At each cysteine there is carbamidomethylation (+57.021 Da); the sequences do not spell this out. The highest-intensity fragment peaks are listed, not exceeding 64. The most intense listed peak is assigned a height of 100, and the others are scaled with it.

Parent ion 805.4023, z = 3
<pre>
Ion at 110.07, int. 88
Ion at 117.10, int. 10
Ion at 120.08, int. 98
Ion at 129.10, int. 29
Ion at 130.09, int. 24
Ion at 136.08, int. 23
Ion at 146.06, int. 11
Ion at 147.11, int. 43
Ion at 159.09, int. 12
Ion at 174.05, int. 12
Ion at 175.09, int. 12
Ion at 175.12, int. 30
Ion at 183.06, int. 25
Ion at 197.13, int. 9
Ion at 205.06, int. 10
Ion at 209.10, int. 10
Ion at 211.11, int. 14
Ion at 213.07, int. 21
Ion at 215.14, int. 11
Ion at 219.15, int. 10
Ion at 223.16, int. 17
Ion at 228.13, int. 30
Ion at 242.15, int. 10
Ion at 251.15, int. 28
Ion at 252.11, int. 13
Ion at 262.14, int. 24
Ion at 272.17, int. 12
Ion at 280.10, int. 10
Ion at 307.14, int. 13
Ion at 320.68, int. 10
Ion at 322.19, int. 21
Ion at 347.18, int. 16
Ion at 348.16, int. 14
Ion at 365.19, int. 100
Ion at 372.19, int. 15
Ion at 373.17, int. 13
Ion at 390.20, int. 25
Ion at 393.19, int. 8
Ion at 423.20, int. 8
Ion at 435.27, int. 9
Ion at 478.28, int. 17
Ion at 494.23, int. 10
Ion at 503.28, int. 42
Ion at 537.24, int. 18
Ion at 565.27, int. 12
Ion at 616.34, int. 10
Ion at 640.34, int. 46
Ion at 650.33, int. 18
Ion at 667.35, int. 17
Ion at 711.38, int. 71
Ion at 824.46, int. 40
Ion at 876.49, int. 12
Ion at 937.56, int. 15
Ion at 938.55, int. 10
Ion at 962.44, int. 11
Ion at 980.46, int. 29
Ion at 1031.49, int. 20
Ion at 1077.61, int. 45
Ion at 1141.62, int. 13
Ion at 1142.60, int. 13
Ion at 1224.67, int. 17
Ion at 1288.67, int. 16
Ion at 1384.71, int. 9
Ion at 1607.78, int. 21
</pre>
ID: INHLGDW[Trp->Kynurenin]GTQFGM[Oxidation]LIAHLQDK
Confidence: likely
Neutral mass: 2413.185 Da
Peak annotations:
<pre>
Ion at 110.07, int. 88 Imm-H
Ion at 117.10, int. 10 ?
Ion at 120.08, int. 98 Imm-F
Ion at 129.10, int. 29 y(1)-H2O+
Ion at 130.09, int. 24 y(1)-NH3+
Ion at 136.08, int. 23 ?
Ion at 146.06, int. 11 ?
Ion at 147.11, int. 43 y(1)+
Ion at 159.09, int. 12 Imm-W
Ion at 174.05, int. 12 ?
Ion at 175.09, int. 12 ?
Ion at 175.12, int. 30 ?
Ion at 183.06, int. 25 ?
Ion at 197.13, int. 9 ?
Ion at 205.06, int. 10 internal-GM[Oxidation]
Ion at 209.10, int. 10 internal-AH
Ion at 211.11, int. 14 b(2)-NH3+
Ion at 213.07, int. 21 ?
Ion at 215.14, int. 11 ?
Ion at 219.15, int. 10 ?
Ion at 223.16, int. 17 internal-HL-CO
Ion at 228.13, int. 30 b(2)+
Ion at 242.15, int. 10 internal-LQ
Ion at 251.15, int. 28 internal-HL
Ion at 252.11, int. 13 internal-NH
Ion at 262.14, int. 24 y(2)+
Ion at 272.17, int. 12 ?
Ion at 280.10, int. 10 ?
Ion at 307.14, int. 13 ?
Ion at 320.68, int. 10 y(5)++
Ion at 322.19, int. 21 internal-IAH
Ion at 347.18, int. 16 b(3)-H2O+
Ion at 348.16, int. 14 b(3)-NH3+
Ion at 365.19, int. 100 b(3)+
Ion at 372.19, int. 15 y(3)-H2O+
Ion at 373.17, int. 13 y(3)-NH3+
Ion at 390.20, int. 25 y(3)+
Ion at 393.19, int. 8 ?
Ion at 423.20, int. 8 internal-HLGD
Ion at 435.27, int. 9 internal-LIAH
Ion at 478.28, int. 17 b(4)+
Ion at 494.23, int. 10 internal-HLQD
Ion at 503.28, int. 42 y(4)+
Ion at 537.24, int. 18 ?
Ion at 565.27, int. 12 ?
Ion at 616.34, int. 10 ?
Ion at 640.34, int. 46 y(5)+
Ion at 650.33, int. 18 b(6)+
Ion at 667.35, int. 17 ?
Ion at 711.38, int. 71 y(6)+
Ion at 824.46, int. 40 y(7)+
Ion at 876.49, int. 12 ?
Ion at 937.56, int. 15 y(8)+
Ion at 938.55, int. 10 ?
Ion at 962.44, int. 11 ?
Ion at 980.46, int. 29 b(9)-H2O+
Ion at 1031.49, int. 20 ?
Ion at 1077.61, int. 45 y(10)-CH4SO+
Ion at 1141.62, int. 13 ?
Ion at 1142.60, int. 13 ?
Ion at 1224.67, int. 17 y(11)-CH4SO+
Ion at 1288.67, int. 16 y(11)+
Ion at 1384.71, int. 9 ?
Ion at 1607.78, int. 21 ?
</pre>

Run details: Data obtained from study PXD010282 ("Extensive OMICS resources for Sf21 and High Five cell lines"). Species listed for the study: Spodoptera frugiperda and Trichoplusia ni. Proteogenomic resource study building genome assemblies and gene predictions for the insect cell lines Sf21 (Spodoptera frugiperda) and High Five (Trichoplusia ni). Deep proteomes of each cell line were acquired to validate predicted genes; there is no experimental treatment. Conditions of this sample: strain: Sf21; material: cells; extract: tryptic peptides, high pH reversed-phase prefractionated; method: MaxQuant Andromeda peak list, HCD FTMS. Proteolysis: trypsin. The peak lists were processed by MaxQuant, which moves fragments of known charge to their 1+ m/z.